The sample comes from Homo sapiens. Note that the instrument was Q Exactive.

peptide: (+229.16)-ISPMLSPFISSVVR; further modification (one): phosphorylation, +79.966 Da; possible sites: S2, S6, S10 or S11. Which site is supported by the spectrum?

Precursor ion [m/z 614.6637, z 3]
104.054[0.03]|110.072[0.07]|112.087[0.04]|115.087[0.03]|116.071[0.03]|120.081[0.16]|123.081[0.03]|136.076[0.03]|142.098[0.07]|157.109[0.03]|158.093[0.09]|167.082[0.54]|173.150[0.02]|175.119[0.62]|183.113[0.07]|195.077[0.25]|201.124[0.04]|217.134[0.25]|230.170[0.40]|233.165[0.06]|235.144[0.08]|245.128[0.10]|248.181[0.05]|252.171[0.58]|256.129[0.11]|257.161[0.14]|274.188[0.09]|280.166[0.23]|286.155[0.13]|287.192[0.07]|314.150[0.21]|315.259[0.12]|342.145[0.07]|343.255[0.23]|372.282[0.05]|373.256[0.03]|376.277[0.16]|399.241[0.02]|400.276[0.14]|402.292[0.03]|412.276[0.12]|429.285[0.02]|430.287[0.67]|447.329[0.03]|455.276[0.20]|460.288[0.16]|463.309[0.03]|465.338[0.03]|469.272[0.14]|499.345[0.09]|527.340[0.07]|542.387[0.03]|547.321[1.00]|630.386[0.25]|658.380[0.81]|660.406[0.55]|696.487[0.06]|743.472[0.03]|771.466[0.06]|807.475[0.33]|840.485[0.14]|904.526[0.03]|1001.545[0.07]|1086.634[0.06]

Localized to S6: (+229.16)-ISPMLS(+79.97)PFISSVVR. The observation of b2 at 430.287, b3 at 527.340 and b5 at 771.466 is consistent with S6 and inconsistent with S2. S6 accounts for y5 at 547.321, y6 at 660.406 and y7 at 807.475, which S10 cannot do. Evidence: y5 at 547.321, y6 at 660.406 and y7 at 807.475. Fits S6. Does not fit S11.

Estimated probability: 99%
Fragment assignments:
* 175.119 = y1
* 274.188 = y2
* 373.256 = y3
* 460.288 = y4
* 547.321 = y5
* 660.406 = y6
* 807.475 = y7
* 904.526 = y8
* 343.255 = b1
* 430.287 = b2
* 527.340 = b3
* 658.380 = b4
* 771.466 = b5
* 157.109 = y1-H2O
* 158.093 = y1-NH3
* 257.161 = y2-NH3
* 1086.634 = y10-H3PO4
* 412.276 = b2-H2O
* 840.485 = b6-H3PO4
* 315.259 = a1
* 402.292 = a2
* 499.345 = a3
* 630.386 = a4
* 743.472 = a5
* 183.113 = IS-H2O internal
* 201.124 = IS internal
* 217.134 = ML-CO internal
* 245.128 = ML internal
* 104.054 = imm. M
* 112.087 = imm. R-NH3
* 120.081 = imm. F
* 230.170 = tag ion